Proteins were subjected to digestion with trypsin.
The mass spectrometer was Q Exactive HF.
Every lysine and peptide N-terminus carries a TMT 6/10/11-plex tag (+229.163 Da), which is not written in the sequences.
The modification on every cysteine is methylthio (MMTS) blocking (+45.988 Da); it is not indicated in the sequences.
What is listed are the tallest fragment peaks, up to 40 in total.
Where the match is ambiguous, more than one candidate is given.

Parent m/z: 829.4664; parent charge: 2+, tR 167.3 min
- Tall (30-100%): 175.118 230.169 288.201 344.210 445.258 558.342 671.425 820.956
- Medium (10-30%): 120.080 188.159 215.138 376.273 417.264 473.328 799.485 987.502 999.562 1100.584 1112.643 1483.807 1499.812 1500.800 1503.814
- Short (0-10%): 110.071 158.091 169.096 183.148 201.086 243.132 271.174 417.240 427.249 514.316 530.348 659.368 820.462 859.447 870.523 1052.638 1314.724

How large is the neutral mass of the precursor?
Applying (m/z − 1.00728) × 2 yields 1656.918 Da.

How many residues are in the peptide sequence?
12 residues long.

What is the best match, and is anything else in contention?
  NTLLQAELEELR | 99%

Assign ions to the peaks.
158.091: y1-NH3; 175.118: y1; 201.086: internal-AE; 215.138: internal-TL; 230.169: tag ion; 243.132: internal-EL; 271.174: y2-NH3; 288.201: y2; 344.210: b1; 417.240: y3; 417.264: a2; 427.249: b2-H2O; 445.258: b2; 530.348: a3; 558.342: b3; 659.368: y5; 671.425: b4; 799.485: b5; 820.462: prec-H2O++; 820.956: prec-NH3++; 859.447: y7; 870.523: b6; 987.502: y8; 999.562: b7; 1100.584: y9; 1112.643: b8; 1314.724: y11; 1483.807: b11